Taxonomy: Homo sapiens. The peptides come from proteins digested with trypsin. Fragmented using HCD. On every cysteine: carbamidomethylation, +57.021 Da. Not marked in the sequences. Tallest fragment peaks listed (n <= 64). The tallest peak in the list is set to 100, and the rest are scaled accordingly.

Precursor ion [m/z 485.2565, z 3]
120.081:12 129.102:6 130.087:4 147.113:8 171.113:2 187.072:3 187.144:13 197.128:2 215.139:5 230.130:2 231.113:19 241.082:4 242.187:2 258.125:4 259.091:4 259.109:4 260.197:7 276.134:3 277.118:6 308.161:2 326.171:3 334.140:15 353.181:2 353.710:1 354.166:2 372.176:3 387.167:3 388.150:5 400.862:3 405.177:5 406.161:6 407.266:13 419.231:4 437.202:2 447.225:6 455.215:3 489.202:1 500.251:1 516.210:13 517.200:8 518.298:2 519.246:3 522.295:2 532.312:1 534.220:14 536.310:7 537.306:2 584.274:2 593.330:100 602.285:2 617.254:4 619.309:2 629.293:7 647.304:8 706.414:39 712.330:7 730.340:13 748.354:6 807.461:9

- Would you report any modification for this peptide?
  None.

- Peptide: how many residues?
  12 residues.

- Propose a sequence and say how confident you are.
  QFEELTLGEFLK
Conf.: very high

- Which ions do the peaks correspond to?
  593.330 y5, 706.414 y6, 334.140 int GEF, 534.220 b4, 516.210 b4-H2O, 730.340 b6-H2O, 407.266 y3, 187.144 int LT-CO, 120.081 Imm-F, 807.461 y7, 147.113 y1, 647.304 b5, 536.310 y4, 629.293 b5-H2O, 260.197 y2, 277.118 int FE, 447.225 int LGEF, 406.161 int FEE, 748.354 b6, 129.102 y1-H2O, 388.150 b3-NH3, 215.139 int LT, 405.177 b3, 241.082 int EE-H2O, 130.087 y1-NH3, 259.109 b2-NH3, 258.125 b2-H2O, 259.091 int EE, 187.072 int GE, 276.134 b2, 519.246 int FEEL, 387.167 b3-H2O, 372.176 int EEL, 171.113 int LG, 354.166 int EEL-H2O, 619.309 a5, 242.187 y2-H2O, 518.298 y4-H2O, 197.128 int LT-H2O, 353.710 y6++

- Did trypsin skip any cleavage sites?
  The peptide contains none.

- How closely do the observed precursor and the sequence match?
  m/z calculated: 485.2573. Resulting error: -1.6 ppm.

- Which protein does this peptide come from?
  Baculoviral IAP repeat-containing protein 5 (BIRC5, O15392), residues 92 to 103.